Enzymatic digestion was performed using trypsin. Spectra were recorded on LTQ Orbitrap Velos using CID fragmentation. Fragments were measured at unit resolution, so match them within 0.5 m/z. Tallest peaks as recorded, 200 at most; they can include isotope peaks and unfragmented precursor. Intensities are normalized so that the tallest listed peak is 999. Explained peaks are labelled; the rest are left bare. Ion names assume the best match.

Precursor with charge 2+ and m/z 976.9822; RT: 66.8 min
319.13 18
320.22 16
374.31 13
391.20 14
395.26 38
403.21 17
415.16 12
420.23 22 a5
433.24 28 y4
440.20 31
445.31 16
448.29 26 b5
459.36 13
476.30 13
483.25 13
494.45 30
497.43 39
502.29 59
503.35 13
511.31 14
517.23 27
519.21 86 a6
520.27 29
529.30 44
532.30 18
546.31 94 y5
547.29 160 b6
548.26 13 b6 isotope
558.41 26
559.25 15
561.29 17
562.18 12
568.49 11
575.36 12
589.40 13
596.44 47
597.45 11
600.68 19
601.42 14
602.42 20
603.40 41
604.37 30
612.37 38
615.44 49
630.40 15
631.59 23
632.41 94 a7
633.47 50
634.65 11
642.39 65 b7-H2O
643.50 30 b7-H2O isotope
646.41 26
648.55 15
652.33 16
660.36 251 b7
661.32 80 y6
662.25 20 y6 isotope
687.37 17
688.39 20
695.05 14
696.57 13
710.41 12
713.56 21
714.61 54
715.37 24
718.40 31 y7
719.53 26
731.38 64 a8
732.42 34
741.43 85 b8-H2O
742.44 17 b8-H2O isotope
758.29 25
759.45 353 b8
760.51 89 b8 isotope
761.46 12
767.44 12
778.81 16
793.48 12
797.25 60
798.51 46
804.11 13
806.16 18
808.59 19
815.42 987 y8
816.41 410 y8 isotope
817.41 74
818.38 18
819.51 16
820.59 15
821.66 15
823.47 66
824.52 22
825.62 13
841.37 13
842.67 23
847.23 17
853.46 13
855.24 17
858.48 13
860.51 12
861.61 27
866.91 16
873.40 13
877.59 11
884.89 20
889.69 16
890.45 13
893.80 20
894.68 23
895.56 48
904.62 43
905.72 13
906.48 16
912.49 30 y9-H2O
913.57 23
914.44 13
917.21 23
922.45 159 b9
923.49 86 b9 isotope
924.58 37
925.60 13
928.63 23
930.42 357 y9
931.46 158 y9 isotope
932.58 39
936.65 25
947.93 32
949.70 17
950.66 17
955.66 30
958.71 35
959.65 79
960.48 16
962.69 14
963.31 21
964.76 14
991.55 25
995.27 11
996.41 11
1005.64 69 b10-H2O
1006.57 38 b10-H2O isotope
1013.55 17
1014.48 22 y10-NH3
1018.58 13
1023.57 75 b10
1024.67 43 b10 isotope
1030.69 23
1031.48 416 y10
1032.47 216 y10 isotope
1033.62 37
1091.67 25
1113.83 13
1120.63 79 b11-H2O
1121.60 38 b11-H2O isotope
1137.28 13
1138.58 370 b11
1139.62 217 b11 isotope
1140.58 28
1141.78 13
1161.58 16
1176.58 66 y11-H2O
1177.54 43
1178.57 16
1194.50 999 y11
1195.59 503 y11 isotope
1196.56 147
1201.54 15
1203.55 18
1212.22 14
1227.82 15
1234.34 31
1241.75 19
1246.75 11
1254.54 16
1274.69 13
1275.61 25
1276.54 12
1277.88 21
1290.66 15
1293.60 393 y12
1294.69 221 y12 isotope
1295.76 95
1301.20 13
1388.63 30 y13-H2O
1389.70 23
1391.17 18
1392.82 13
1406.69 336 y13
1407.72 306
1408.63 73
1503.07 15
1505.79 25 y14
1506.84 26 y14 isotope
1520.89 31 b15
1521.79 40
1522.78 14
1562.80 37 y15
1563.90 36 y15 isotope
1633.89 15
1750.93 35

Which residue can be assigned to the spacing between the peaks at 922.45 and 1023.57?
The residue matching the gap of 101.12 is threonine (T), residue mass 101.05.

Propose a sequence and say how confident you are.
YGVAGVLVYTDPGDINDGK
Assignment confidence: 99%